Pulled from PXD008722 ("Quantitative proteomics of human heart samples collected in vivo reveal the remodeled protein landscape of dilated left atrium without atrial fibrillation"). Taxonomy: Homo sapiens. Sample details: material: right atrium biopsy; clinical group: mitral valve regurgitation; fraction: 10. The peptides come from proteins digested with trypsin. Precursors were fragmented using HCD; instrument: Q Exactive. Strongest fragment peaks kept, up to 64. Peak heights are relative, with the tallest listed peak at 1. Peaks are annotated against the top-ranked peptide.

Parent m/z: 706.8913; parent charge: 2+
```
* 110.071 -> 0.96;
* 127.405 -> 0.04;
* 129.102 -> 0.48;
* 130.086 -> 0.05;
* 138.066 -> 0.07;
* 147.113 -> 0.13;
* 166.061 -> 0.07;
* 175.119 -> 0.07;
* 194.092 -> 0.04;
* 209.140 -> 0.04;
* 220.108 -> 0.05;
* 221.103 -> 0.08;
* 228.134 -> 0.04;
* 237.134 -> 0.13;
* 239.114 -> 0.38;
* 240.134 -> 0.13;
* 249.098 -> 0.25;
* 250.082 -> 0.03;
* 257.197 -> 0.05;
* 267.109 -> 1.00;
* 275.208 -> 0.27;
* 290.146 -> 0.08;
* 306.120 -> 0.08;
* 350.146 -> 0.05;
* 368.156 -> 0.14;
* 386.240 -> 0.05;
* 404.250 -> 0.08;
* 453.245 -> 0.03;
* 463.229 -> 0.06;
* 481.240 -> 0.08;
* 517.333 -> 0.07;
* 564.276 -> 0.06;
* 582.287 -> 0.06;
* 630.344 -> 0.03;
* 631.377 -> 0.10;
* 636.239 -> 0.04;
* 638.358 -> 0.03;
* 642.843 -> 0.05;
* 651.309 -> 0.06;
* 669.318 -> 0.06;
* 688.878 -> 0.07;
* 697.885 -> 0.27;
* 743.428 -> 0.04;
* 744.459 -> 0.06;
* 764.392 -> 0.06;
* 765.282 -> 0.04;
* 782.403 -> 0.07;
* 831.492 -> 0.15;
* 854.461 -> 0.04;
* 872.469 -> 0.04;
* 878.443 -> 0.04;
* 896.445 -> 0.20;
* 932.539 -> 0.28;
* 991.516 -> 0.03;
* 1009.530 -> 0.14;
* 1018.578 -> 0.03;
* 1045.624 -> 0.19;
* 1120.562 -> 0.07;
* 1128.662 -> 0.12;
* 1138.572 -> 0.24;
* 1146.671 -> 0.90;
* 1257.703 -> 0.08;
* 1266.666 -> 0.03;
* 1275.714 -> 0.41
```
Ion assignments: 147.11 (y1), 275.21 (y2), 404.25 (y3), 517.33 (y4), 631.38 (y5), 744.46 (y6), 831.49 (y7), 932.54 (y8), 1045.62 (y9), 1146.67 (y10), 1275.71 (y11), 638.36 (y11^2+), 267.11 (b2), 368.16 (b3), 481.24 (b4), 582.29 (b5), 669.32 (b6), 782.40 (b7), 896.45 (b8), 1009.53 (b9), 1138.57 (b10), 1266.67 (b11), 129.10 (y1-H2O), 130.09 (y1-NH3), 257.20 (y2-H2O), 386.24 (y3-H2O), 1128.66 (y10-H2O), 1257.70 (y11-H2O), 249.10 (b2-H2O), 350.15 (b3-H2O), 463.23 (b4-H2O), 564.28 (b5-H2O), 651.31 (b6-H2O), 764.39 (b7-H2O), 878.44 (b8-H2O), 991.52 (b9-H2O), 1120.56 (b10-H2O), 239.11 (a2), 453.25 (a4), 697.89 (precursor-H2O^2+), 228.13 (internal LN), 110.07 (H immonium)
Best hit: HETLTSLNLEKK (0.99)
Theoretical neutral mass: 1411.7671 Da
Mass error: +0.7 ppm
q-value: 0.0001
Protein: Protein FAM162A (FAM162A, Q96A26)
Taxon: Homo sapiens
Order not fixed by the main ion series: none